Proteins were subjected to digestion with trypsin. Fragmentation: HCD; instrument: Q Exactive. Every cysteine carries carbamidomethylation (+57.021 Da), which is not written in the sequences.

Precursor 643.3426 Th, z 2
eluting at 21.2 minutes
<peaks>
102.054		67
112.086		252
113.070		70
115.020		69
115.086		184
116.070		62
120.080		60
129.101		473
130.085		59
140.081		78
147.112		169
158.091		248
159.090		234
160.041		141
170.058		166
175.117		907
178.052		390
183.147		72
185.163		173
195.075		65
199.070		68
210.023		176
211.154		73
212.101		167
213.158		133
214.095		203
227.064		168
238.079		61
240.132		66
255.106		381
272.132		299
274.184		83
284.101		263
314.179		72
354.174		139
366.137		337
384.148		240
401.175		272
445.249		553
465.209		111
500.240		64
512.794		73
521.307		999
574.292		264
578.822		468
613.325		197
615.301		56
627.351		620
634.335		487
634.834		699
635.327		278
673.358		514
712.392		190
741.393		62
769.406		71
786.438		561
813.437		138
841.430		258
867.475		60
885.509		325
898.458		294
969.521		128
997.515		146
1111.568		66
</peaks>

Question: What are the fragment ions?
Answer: a1 = 102.054, imm R-NH3 = 112.086, y1-NH3 = 158.091, y1 = 175.117, internal VL-CO = 185.163, internal VL = 213.158, b2-H2O = 227.064, y2-NH3 = 272.132, b3-NH3 = 384.148, b3 = 401.175, y4 = 445.249, b4 = 500.240, y9-NH3 2+ = 512.794, y9 2+ = 521.307, y5 = 574.292, y10 2+ = 578.822, b5 = 613.325, precursor-H2O 2+ = 634.335, precursor-NH3 2+ = 634.834, y6 = 673.358, b6 = 712.392, y7-NH3 = 769.406, y7 = 786.438, a7 = 813.437, b7 = 841.430, y8 = 885.509, b8 = 898.458, b9 = 997.515, b10 = 1111.568

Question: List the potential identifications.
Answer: EDRVLVEGVNR (very high)

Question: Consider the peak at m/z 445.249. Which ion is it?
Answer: m/z 445.249 is labelled y4, which refers to the last 4 residues (GVNR), charge 1+.